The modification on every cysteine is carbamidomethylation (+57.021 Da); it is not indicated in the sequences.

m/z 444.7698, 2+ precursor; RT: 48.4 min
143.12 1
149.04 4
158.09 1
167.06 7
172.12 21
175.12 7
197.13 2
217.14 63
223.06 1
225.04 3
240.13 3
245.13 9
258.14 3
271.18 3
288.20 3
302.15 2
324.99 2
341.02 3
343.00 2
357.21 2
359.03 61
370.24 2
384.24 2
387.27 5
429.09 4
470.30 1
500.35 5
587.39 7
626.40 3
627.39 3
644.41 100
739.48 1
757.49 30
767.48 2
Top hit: MLGSLVLR
Assignment confidence: confident
Elemental formula: C39H73N11O10S
Precursor mass error: -1.4 ppm
Explained intensity: 69%
Observed mass: 887.525 Da
Ions assigned: 644.41 [y6], 217.14 [a2], 757.49 [y7], 245.13 [b2], 587.39 [y5], 175.12 [y1], 500.35 [y4], 387.27 [y3], 271.18 [y2-NH3], 258.14 [int LGS], 240.13 [int LGS-H2O], 626.40 [y6-H2O], 288.20 [y2], 627.39 [y6-NH3], 357.21 [int GSLV], 370.24 [y3-NH3], 302.15 [b3], 739.48 [y7-H2O], 158.09 [y1-NH3]

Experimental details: The sample analysed here came from Homo sapiens. Protein cleavage by trypsin. Fragmented by HCD.